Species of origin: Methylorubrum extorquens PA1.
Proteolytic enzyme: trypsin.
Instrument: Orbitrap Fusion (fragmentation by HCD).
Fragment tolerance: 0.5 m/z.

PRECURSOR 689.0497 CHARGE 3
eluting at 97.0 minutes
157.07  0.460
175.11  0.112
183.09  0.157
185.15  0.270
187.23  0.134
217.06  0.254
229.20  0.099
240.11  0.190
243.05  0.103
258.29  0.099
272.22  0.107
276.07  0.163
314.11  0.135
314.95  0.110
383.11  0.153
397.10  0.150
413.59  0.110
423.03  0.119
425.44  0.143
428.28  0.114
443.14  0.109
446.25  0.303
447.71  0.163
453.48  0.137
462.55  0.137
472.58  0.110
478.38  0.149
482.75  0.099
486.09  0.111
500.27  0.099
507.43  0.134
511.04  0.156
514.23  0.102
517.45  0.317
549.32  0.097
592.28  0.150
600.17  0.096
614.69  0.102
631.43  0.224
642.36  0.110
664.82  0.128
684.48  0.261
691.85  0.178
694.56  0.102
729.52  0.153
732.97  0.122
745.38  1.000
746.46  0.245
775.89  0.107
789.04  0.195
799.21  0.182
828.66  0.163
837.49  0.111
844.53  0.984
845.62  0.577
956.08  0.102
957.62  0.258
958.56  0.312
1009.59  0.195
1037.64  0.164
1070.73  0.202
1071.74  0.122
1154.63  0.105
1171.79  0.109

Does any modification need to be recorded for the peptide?
No reportable modification.

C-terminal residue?
Arginine, symbol R.

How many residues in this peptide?
It contains 20 residues.

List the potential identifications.
AIEAELGPIDVLVNNAGITR
How sure: near certain, 98%
Other possibilities: n/a

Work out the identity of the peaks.
a2+ or y1-H2O+ (157.07); y1+ (175.11); b2+ (185.15); y2+ (276.07); b3+ (314.11); y8++ (423.03); y4-H2O+ (428.28); y4+ (446.25); b5+ (514.23); y5+ (517.45); y6+ (631.43); b7+ (684.48); y13++ (691.85); y7+ (745.38); y7+ isotope (746.46); y8+ (844.53); y8+ isotope (845.62); y9+ (957.62); b10+ (1009.59); y11+ (1171.79)

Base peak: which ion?
What appears at m/z 745.38 is y7+, namely the last 7 residues (NNAGITR), charge 1+.

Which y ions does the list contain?
y1, y2, y4, y5, y6, y7, y8, y9, y11 and y13.